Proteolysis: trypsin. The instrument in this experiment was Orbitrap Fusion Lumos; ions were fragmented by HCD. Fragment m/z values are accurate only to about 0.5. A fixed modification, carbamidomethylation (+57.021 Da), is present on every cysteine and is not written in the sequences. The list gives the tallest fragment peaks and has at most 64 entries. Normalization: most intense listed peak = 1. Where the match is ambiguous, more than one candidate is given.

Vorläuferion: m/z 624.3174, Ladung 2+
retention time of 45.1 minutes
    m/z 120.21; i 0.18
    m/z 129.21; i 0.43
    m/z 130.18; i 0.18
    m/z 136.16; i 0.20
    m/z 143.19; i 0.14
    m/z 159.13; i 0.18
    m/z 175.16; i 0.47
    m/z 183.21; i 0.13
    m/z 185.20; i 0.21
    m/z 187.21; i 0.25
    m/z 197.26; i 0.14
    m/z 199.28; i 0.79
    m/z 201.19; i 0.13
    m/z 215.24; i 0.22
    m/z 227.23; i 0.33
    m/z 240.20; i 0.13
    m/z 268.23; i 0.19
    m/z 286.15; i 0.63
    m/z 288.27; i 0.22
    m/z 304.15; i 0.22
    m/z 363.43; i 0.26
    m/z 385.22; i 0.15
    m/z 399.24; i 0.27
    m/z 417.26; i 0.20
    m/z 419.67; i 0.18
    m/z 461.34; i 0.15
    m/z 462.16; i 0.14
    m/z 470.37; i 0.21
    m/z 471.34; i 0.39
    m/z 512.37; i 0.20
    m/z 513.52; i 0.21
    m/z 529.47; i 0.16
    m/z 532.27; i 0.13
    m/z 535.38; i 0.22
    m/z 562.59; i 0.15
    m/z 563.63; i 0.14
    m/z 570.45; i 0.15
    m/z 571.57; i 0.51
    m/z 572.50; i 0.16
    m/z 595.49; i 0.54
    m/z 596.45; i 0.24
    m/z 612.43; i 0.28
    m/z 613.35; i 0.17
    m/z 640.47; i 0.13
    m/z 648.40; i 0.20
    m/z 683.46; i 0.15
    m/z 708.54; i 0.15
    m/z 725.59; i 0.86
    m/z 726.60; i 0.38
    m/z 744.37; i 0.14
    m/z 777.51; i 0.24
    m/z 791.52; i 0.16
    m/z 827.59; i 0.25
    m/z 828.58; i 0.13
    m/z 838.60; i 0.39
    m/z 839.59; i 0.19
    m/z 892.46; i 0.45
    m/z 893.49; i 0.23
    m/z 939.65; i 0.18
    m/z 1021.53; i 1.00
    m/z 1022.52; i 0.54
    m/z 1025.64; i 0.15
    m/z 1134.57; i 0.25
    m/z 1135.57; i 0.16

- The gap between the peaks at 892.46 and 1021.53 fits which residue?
  Observed 129.07, residue mass 129.04, matched to glutamate (E).

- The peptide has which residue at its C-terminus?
  Arginine [R].

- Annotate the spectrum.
  m/z 175.16: y1
m/z 288.27: y2
m/z 535.38: y4
m/z 648.40: y5
m/z 777.51: y6
m/z 892.46: y7
m/z 1021.53: y8
m/z 1134.57: y9
m/z 227.23: b2
m/z 471.34: b4
m/z 199.28: a2
m/z 893.49: y7 13C
m/z 1022.52: y8 13C
m/z 1135.57: y9 13C

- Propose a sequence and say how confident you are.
  ILEDEICSLR
Match probability: 99%

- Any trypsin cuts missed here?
  Missed cleavages: none.